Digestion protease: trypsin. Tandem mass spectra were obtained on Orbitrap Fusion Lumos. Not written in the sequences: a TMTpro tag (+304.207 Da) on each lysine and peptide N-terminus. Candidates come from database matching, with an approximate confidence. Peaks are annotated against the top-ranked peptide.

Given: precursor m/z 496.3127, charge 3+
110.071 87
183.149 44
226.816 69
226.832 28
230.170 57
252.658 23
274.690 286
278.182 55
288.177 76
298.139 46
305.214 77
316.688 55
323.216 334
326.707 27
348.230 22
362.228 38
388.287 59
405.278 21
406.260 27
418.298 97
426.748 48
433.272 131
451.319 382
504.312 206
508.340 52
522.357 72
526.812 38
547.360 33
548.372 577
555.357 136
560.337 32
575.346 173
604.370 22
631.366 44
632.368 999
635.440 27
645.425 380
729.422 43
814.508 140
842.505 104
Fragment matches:
451.319  y1 +K
548.372  y2 +P
274.690  y2^2+
645.425  y3 +P
323.216  y3^2+
433.272  b1 +Q
504.312  b2 +A
575.346  b3 +A
632.368  b4 +G
729.422  b5 +P
842.505  b6 +L
405.278  a1
604.370  a4
814.508  a6
305.214  intact tag
Leading candidate: QAAGPLPPK
P(correct): 0.99
Elemental formula: C56[13C]14H117N13[15N]4O17
Monoisotopic mass: 1485.9164 Da
Precursor error: -0.1 ppm
Matched intensity: 75%
Bonds covered: 8 of 8
Measured neutral mass: 1485.916 Da